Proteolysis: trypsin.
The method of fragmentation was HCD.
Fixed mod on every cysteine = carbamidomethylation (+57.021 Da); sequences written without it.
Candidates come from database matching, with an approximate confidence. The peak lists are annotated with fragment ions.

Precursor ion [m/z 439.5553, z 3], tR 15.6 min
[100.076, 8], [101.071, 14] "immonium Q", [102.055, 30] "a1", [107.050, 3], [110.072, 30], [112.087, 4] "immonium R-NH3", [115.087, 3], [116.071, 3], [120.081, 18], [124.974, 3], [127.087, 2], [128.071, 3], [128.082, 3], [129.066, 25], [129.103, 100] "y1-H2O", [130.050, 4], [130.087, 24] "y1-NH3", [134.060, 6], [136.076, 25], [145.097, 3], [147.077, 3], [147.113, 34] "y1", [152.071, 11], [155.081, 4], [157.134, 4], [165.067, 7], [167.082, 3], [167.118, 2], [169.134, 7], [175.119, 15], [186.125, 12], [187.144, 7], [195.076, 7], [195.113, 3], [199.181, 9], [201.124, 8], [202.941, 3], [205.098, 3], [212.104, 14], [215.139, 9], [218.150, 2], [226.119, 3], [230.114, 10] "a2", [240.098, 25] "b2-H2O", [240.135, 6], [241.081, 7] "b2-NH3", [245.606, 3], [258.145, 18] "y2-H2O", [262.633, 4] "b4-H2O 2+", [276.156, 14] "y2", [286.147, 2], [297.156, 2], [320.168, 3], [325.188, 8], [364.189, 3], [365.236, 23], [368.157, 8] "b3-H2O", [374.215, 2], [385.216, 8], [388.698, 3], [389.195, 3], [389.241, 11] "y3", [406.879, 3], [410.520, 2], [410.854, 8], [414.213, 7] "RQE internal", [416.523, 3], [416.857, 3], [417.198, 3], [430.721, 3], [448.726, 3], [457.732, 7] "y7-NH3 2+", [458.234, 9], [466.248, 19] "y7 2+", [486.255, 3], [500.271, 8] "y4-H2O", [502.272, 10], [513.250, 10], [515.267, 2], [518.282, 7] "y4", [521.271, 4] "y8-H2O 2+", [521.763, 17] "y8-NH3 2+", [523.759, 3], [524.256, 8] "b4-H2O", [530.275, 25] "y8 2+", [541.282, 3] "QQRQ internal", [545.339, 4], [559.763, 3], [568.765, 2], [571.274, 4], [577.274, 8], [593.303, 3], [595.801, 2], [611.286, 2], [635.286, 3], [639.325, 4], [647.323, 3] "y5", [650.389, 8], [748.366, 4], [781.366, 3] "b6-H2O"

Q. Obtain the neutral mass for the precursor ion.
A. 1315.644 Da, calculated as (m/z − 1.00728) × 3.

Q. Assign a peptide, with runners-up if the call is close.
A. EQQRQEELEK
Match confidence: confident